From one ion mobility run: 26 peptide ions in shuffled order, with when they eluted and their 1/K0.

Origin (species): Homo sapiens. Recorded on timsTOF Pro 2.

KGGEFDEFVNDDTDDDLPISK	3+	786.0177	73.2	0.945
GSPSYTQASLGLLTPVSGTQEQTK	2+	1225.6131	75.9	1.326
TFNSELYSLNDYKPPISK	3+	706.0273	72.1	1.015
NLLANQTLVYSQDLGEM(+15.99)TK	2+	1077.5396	73.9	1.218
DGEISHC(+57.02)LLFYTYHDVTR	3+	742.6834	73.1	0.987
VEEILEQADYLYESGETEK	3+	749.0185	79.7	0.978
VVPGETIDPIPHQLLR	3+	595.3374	72.5	0.895
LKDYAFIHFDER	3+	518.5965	60.2	0.870
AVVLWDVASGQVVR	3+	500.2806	79.6	0.842
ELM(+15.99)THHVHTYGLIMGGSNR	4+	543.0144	43.8	0.867
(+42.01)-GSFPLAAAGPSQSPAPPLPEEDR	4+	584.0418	72.4	0.897
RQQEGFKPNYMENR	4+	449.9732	32.7	0.825
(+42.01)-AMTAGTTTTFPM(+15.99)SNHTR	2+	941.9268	54.5	1.200
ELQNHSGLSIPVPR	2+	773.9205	58.5	1.059
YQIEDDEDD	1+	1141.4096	45.3	1.422
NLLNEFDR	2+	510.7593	62.5	0.877
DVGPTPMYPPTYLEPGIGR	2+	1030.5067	83.8	1.188
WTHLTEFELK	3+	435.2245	62.3	0.793
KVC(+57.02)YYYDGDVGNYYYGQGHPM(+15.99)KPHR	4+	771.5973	47.8	0.966
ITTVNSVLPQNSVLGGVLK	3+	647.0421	86.0	0.936
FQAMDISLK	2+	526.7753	65.5	0.883
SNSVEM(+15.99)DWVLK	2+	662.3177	61.3	0.982
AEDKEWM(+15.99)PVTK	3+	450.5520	35.4	0.782
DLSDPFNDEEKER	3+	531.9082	54.5	0.860
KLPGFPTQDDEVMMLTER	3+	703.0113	78.9	0.895
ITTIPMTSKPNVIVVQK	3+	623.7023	62.1	0.875